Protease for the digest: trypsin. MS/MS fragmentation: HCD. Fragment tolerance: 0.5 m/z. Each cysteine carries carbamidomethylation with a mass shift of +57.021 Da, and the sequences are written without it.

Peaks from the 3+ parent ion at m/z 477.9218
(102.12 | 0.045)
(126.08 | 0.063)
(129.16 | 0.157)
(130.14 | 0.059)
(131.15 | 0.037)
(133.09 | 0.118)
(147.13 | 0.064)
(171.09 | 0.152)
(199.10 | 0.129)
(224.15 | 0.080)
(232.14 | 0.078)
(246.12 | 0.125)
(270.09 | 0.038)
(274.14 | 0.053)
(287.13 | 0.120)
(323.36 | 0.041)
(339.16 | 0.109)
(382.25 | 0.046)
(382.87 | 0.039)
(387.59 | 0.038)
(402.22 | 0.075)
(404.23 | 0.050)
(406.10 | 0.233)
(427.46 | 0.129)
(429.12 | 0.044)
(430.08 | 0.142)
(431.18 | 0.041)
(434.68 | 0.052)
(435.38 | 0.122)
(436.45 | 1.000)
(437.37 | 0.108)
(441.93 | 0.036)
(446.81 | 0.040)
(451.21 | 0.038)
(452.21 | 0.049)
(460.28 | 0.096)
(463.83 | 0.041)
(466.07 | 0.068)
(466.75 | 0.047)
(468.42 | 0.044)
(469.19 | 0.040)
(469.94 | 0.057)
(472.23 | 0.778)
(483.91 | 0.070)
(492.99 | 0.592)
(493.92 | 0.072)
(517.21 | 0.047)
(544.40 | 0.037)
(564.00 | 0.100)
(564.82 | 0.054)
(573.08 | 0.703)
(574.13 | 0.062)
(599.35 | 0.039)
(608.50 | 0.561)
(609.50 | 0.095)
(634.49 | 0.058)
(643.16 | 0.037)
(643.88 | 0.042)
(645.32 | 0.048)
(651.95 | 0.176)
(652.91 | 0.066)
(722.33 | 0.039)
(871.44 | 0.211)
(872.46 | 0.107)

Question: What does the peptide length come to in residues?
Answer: The peptide has 12 residues.

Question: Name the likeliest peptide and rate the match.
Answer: ESACLPEKLKEK
Certainty: 0.99
Other contenders: none

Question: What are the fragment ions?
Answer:
  102.12 a1
  129.16 y1-18
  147.13 y1
  199.10 b2-18
  270.09 b3-18
  404.23 y3
  406.10 y10^3+
  427.46 y7-18^2+
  430.08 b4-18
  431.18 b4-18 isotope
  436.45 y7^2+
  472.23 p-18^3+
  492.99 y8^2+
  517.21 y4
  564.00 y9-18^2+
  573.08 y9^2+
  608.50 y10^2+
  645.32 y5
  651.95 y11^2+
  871.44 y7
  872.46 y7 isotope

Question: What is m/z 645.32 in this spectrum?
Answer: m/z 645.32 is y5: the last 5 residues (KLKEK), charge 1+.

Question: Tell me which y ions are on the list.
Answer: y1, y3, y4, y5, y7, y8, y9, y10 and y11.

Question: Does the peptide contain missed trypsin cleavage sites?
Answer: The peptide has 2, after K8 and K10.

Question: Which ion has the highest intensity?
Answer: The peak at m/z 436.45 is assigned to y7^2+, which represents the last 7 residues (PEKLKEK), charge 2+.